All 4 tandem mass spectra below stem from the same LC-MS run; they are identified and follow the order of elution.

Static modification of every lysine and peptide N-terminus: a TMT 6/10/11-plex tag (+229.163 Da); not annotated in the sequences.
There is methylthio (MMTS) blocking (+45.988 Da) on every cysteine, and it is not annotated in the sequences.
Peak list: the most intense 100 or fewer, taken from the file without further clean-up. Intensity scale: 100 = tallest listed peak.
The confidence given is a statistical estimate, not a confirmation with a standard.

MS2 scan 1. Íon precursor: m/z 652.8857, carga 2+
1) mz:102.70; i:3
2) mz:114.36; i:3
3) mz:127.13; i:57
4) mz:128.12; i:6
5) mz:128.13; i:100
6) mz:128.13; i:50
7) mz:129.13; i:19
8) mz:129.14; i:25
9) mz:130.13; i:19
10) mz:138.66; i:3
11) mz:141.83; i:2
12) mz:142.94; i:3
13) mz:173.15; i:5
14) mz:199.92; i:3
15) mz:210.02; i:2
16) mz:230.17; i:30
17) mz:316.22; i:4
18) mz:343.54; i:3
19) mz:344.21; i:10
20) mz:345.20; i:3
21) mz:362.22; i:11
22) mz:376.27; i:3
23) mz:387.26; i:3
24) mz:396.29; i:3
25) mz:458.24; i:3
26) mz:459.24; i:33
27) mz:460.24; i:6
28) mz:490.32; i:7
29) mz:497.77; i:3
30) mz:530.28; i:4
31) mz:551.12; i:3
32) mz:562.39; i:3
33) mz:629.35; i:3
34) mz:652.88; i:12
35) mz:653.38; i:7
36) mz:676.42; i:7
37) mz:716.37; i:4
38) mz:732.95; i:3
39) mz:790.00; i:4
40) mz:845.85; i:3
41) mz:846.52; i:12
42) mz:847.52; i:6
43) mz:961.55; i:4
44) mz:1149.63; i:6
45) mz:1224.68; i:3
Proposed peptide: NN(deam)AVSVNK (confidence 99%)
Formula: C50[13C]8H99N13[15N]2O18; From protein: Transforming growth factor-beta-induced protein ig-h3 (TGFBI, Q95215); Order not shown by the fragments: none
Annotated peaks: reporter (128.13); reporter (127.13); reporter (128.13); b2 (459.24); intact tag (230.17); reporter (129.14); reporter (130.13); reporter (129.13); y6 (846.52); parent²⁺ (652.88); b1 (344.21); parent²⁺ isotope (653.38); y2 (490.32); y4 (676.42); y6 isotope (847.52); reporter (128.12); b2 isotope (460.24); b5 (716.37); y7 (961.55); a1 (316.22); b3 (530.28); b4 (629.35); y1 (376.27)

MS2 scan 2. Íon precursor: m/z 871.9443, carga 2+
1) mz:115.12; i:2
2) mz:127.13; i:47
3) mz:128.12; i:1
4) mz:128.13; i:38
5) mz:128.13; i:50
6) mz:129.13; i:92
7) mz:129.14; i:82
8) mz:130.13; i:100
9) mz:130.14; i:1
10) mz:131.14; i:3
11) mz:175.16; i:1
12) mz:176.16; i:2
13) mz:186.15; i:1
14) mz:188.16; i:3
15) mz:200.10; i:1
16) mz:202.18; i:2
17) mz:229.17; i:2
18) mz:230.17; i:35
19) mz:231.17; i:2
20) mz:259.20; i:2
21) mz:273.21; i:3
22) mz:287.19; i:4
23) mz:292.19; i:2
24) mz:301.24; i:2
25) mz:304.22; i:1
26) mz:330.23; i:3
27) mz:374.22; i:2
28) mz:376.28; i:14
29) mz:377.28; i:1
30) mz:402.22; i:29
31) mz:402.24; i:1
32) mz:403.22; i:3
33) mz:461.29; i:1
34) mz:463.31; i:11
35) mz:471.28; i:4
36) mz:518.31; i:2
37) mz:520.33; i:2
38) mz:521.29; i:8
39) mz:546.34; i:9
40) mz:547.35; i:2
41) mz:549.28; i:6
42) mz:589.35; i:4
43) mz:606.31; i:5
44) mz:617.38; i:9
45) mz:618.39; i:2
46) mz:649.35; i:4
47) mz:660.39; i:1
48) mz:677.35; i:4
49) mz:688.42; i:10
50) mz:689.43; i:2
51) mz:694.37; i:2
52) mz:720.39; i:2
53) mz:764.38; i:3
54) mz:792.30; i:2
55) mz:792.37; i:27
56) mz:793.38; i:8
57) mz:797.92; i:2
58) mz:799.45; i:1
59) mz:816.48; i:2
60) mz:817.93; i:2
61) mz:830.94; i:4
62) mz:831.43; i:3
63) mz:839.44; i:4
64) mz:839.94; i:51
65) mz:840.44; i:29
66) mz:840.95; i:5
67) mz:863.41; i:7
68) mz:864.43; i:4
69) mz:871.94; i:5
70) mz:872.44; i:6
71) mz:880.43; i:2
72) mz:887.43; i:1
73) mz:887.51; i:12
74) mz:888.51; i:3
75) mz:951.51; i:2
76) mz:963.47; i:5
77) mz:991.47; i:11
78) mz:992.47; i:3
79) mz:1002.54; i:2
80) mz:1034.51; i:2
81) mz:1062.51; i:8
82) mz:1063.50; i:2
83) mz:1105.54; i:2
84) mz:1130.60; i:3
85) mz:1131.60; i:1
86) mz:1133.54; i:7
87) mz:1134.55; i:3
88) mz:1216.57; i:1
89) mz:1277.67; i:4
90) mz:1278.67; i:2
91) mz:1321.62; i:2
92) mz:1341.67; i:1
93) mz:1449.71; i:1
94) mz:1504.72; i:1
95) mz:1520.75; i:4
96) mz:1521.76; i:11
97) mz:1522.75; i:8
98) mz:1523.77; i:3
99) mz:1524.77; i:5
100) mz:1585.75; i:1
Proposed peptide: GDFGADAQAAM(ox)SK (confidence 99%)
Formula: C68[13C]8H121N17[15N]2O25S; From protein: Myoglobin (MB, P02170); Order not shown by the fragments: none
Annotated peaks: reporter (130.13); reporter (129.13); reporter (129.14); parent-CH4SO²⁺ (839.94); reporter (128.13); reporter (127.13); reporter (128.13); intact tag (230.17); parent-CH4SO²⁺ isotope (840.44); b2 (402.22); b6 (792.37); y1 (376.28); y7-CH4SO (887.51); y2 (463.31); b8 (991.47); y5-CH4SO (688.42); y3-CH4SO (546.34); y4-CH4SO (617.38); b6 isotope (793.38); b9 (1062.51); a3 (521.29); b10 (1133.54); b7 (863.41); parent²⁺ isotope (872.44); b3 (549.28); parent²⁺ (871.94); parent-CH4SO²⁺ 2nd isotope (840.95); b4 (606.31); a8 (963.47); b5 (677.35); a5 (649.35); y11-CH4SO (1277.67); b1 (287.19); y7-CH4SO isotope (888.51); b10 isotope (1134.55); y10-CH4SO (1130.60); b8 isotope (992.47); b2 isotope (403.22); a6 (764.38); reporter (131.14); b9 isotope (1063.50); a2 (374.22); y8-CH4SO (1002.54); y11-CH4SO isotope (1278.67); a10 (1105.54); y6-CH4SO (816.48); a1 (259.20); y4-CH4SO isotope (618.39); intact tag isotope (231.17); y7 (951.51); y3-CH4SO isotope (547.35); a9 (1034.51); y5-CH4SO isotope (689.43); y1 isotope (377.28); y10-CH4SO isotope (1131.60); reporter (130.14); b11-CH4SO (1216.57); reporter (128.12); y11 (1341.67)

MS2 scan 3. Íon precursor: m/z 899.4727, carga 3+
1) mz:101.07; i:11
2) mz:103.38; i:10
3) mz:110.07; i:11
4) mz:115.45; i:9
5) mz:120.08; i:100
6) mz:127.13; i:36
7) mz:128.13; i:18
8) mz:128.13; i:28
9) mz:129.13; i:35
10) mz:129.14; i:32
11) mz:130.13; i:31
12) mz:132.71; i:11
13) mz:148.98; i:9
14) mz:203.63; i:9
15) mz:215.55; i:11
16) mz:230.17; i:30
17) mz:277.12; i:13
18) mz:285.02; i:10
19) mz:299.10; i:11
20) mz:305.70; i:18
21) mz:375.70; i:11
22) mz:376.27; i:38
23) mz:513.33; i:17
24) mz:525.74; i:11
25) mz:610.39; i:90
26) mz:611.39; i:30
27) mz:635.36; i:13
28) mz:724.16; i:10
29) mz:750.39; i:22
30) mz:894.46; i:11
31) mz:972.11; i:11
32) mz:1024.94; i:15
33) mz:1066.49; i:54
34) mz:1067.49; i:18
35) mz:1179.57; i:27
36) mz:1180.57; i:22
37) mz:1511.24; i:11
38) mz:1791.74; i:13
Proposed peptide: YLEDNSDLFFEQGVTVPHK (confidence 90%)
Formula: C118[13C]8H188N26[15N]2O37; From protein: Muscular LMNA interacting protein (MLIP, A0A5F9CLU7); Order not shown by the fragments: Y1-E3, N5-D7, F9-V16
Annotated peaks: F immonium (120.08); y3 (610.39); b7 (1066.49); y1 (376.27); reporter (127.13); reporter (129.13); reporter (129.14); reporter (130.13); intact tag (230.17); y3 isotope (611.39); reporter (128.13); b8 (1179.57); b4 (750.39); b8 isotope (1180.57); reporter (128.13); y3²⁺ (305.70); b7 isotope (1067.49); y2 (513.33); int(FE) (277.12); b3 (635.36); Q immonium (101.07); H immonium (110.07)

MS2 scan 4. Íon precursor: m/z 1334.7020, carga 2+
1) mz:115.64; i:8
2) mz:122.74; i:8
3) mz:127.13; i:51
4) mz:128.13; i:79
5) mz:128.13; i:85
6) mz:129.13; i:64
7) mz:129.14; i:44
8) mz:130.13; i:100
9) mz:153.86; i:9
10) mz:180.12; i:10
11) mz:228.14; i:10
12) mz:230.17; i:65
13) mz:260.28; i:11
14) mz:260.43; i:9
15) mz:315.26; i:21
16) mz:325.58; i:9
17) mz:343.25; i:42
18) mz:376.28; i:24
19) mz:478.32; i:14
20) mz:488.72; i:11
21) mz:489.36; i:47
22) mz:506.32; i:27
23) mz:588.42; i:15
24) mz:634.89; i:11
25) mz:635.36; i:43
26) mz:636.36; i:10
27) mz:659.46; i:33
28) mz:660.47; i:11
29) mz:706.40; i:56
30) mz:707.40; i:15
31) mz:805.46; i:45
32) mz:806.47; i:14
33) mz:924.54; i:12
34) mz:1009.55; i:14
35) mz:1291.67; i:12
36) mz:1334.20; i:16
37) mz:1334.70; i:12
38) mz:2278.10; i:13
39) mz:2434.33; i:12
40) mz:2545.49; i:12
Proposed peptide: LYEAVFGGPVDSEDQGDAVLK as its M+1 isotope (confidence 95%)
Formula: C114[13C]8H189N25[15N]2O39; Order not shown by the fragments: F6-G7, G8-D17
Annotated peaks: reporter (130.13); reporter (128.13); reporter (128.13); intact tag (230.17); reporter (129.13); b4 (706.40); reporter (127.13); y2 (489.36); b5 (805.46); reporter (129.14); b3 (635.36); b1 (343.25); y4 (659.46); b2 (506.32); y1 (376.28); a1 (315.26); parent²⁺ (1334.20); b4 isotope (707.40); y3 (588.42); b5 isotope (806.47); a2 (478.32); b7 (1009.55); parent²⁺ isotope (1334.70); y4 isotope (660.47)

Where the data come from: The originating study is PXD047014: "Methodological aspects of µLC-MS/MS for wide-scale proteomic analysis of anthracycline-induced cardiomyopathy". The analysed material came from Oryctolagus cuniculus. Recorded for this sample: strain: New Zealand White; material: left ventricular myocardium; tmt channels: daunorubicin-treated and saline control, 3 animals each. Protein digestion was performed with trypsin. Data were collected with HCD fragmentation on Q Exactive.